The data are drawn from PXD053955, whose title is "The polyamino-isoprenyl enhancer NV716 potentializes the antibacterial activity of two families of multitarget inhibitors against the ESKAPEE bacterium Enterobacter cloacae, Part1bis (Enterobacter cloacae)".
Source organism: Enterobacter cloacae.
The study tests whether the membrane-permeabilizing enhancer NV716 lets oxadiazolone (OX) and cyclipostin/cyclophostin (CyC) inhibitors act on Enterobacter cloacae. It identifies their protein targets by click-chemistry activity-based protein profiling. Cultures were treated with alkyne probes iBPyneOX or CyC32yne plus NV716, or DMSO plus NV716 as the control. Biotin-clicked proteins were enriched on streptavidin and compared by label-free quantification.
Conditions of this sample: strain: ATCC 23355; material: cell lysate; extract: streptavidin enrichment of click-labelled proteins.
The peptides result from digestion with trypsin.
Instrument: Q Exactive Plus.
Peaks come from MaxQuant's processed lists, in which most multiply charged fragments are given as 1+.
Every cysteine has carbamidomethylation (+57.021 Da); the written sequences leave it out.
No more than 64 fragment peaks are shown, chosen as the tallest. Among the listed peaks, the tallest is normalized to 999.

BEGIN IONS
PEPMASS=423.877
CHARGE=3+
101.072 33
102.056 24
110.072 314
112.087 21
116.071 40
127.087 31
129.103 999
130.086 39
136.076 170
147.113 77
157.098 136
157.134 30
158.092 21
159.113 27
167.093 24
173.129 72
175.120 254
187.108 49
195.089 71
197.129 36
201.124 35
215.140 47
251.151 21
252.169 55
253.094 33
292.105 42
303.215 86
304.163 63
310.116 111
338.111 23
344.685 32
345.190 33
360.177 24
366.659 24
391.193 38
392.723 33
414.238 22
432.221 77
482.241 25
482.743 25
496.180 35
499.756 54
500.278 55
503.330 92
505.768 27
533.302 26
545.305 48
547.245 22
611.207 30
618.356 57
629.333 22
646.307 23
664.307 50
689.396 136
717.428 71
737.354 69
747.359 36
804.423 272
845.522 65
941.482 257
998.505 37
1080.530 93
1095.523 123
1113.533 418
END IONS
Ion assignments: 175.120 y1; 303.215 y2; 503.330 y4; 252.169 y4++; 618.356 y5; 689.396 y6; 804.423 y7; 941.482 y8; 998.505 y9; 499.756 y9++; 1113.533 y10; 157.098 b2; 158.092 y1-NH3; 129.103 a2; 167.093 internal GH-CO; 173.129 internal SI-CO; 195.089 internal GH; 201.124 internal SI; 253.094 internal HD; 310.116 internal DGH; 110.072 immonium H; 112.087 immonium R-NH3
Sequences that fit:
  GVDGHDADSIKR [near certain, 99%]
Modified residues: none; Elemental formula: C51H84N18O20; Cleavages seen: 9 of 11; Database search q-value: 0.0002; Precursor neutral mass: 1268.609 Da